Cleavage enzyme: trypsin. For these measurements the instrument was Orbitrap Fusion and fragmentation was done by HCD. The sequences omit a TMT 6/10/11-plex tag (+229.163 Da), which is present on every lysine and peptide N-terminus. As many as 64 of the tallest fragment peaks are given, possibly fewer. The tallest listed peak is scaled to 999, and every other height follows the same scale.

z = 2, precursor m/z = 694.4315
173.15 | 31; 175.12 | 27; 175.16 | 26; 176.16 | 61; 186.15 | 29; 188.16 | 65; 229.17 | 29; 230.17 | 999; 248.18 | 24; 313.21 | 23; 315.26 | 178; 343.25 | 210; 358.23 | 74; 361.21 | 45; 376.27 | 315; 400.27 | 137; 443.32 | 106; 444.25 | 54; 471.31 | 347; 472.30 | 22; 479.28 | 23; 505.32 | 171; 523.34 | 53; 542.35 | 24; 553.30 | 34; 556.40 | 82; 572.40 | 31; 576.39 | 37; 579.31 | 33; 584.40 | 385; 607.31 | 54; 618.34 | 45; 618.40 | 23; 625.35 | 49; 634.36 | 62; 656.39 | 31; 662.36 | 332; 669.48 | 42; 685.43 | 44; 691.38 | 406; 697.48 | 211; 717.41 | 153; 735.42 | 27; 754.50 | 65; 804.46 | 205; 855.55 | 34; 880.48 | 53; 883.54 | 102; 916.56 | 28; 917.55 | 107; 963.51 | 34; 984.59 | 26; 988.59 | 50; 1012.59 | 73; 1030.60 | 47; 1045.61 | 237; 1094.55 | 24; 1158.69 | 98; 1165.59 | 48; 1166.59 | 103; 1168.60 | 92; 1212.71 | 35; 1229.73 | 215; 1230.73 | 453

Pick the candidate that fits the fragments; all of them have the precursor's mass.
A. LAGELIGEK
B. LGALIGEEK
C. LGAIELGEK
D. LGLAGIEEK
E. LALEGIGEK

B; LGALIGEEK.

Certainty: near certain
Labelled peaks: [(230.17, "tag ion"), (315.26, "a1"), (343.25, "b1"), (376.27, "y1"), (400.27, "b2"), (443.32, "a3"), (471.31, "b3"), (505.32, "y2"), (556.40, "a4"), (584.40, "b4"), (634.36, "y3"), (669.48, "a5"), (685.43, "parent-H2O++"), (691.38, "y4"), (697.48, "b5"), (754.50, "b6"), (804.46, "y5"), (855.55, "a7"), (883.54, "b7"), (917.55, "y6"), (984.59, "a8"), (988.59, "y7"), (1012.59, "b8"), (1045.61, "y8")]